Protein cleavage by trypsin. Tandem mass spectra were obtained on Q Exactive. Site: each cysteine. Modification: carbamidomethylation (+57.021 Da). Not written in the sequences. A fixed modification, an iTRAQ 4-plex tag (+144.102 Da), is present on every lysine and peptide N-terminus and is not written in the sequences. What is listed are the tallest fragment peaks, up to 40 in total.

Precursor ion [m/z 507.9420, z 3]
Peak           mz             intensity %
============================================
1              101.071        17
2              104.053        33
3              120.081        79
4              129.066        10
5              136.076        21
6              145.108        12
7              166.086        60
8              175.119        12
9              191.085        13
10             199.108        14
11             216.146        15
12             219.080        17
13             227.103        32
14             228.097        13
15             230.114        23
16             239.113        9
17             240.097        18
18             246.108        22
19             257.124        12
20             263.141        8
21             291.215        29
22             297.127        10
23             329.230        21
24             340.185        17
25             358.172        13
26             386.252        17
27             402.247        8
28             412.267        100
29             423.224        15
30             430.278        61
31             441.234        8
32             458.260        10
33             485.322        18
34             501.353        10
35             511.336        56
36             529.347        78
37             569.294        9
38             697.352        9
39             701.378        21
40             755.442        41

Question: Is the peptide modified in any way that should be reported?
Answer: No, none to report.

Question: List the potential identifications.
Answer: ALTVPELTQQMF, probability 99%

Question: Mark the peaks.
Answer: 166.086 y1 | 297.127 y2 | 216.146 b1 | 329.230 b2 | 430.278 b3 | 529.347 b4 | 755.442 b6 | 412.267 b3-H2O | 511.336 b4-H2O | 501.353 a4 | 199.108 int(PE-CO) | 227.103 int(PE) | 230.114 int(TQ) | 257.124 int(QQ) | 340.185 int(PEL) | 358.172 int(TQQ) | 441.234 int(PELT) | 569.294 int(PELTQ) | 697.352 int(PELTQQ) | 101.071 Imm-Q | 104.053 Imm-M | 120.081 Imm-F | 145.108 intact tag

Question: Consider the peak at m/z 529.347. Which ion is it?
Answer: The ion b4 accounts for m/z 529.347: the first 4 residues (ALTV), charge 1+.

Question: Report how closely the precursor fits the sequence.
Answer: The calculated m/z comes out at 507.9416, for an error of +0.7 ppm.

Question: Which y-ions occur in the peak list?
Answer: y1 and y2.

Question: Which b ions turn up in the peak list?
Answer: b1, b2, b3, b4 and b6.